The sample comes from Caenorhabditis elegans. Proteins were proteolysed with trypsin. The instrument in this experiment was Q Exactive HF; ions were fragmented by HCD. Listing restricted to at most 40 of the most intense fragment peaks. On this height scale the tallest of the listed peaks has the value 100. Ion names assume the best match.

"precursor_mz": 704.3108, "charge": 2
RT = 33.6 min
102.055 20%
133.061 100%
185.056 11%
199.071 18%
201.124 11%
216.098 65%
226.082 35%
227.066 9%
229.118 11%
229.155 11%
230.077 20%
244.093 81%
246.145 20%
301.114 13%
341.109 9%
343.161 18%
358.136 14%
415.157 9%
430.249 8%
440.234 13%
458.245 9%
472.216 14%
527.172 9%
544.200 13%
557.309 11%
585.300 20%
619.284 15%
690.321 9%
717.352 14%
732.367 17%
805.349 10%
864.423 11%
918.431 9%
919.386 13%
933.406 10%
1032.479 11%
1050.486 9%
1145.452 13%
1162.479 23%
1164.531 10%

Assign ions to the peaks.
y1 +N	133.061
y2 +I	246.145
y5 +K[GG]ND	717.352
y6 +F	864.423
y8 +GE	1050.486
y9 +N	1164.531
b2 +NE	244.093
b3 +N	358.136
b4 +G	415.157
b5 +E	544.200
b7 +FK[GG]	933.406
b9 +ND	1162.479
y2-NH3	229.118
y3-H2O	343.161
y8-H2O	1032.479
b2-H2O	226.082
b2-NH3	227.066
b3-NH3	341.109
b5-NH3	527.172
b9-NH3	1145.452
a2	216.098
internal-ND	230.077
internal-ENG	301.114
internal-K[GG]ND	472.216
internal-K[GG]NDI	585.300
internal-FK[GG]ND	619.284
imm E	102.055

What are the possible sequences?
NENGEFK[GG]NDIN
P(correct): 99%